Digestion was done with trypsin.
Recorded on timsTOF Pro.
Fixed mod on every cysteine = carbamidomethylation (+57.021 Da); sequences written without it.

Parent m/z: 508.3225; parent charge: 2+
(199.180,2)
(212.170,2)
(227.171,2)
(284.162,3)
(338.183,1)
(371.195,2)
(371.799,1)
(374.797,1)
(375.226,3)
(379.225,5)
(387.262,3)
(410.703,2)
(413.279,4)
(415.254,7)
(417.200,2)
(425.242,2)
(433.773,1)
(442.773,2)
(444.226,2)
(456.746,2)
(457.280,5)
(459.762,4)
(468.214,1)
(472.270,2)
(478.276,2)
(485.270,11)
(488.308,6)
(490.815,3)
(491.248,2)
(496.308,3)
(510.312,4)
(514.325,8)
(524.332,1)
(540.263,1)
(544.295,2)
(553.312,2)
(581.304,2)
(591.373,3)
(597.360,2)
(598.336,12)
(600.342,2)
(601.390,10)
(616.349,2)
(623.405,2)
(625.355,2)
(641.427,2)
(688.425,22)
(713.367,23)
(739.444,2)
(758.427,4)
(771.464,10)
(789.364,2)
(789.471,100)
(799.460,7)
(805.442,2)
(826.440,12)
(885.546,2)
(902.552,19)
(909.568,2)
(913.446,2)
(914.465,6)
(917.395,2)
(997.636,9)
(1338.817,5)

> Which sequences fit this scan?
1. LLTSILVEK	high

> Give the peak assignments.
375.226 (y3+), 488.308 (y4+), 601.390 (y5+), 688.425 (y6+), 789.471 (y7+), 902.552 (y8+), 227.171 (b2+), 415.254 (b4+), 641.427 (b6+), 771.464 (y7-H2O+), 442.773 (y8-H2O++), 623.405 (b6-H2O+), 199.180 (a2+), 387.262 (a4+), 413.279 (SILV internal)

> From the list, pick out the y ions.
y3, y4, y5, y6, y7 and y8.

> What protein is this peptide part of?
Homoserine dehydrogenase (BKM63_08460, A0A1J7CN06), residues 120 to 128.

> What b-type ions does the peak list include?
b2, b4 and b6.

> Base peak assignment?
At m/z 789.471: y7+, corresponding to the last 7 residues (TSILVEK), charge 1+.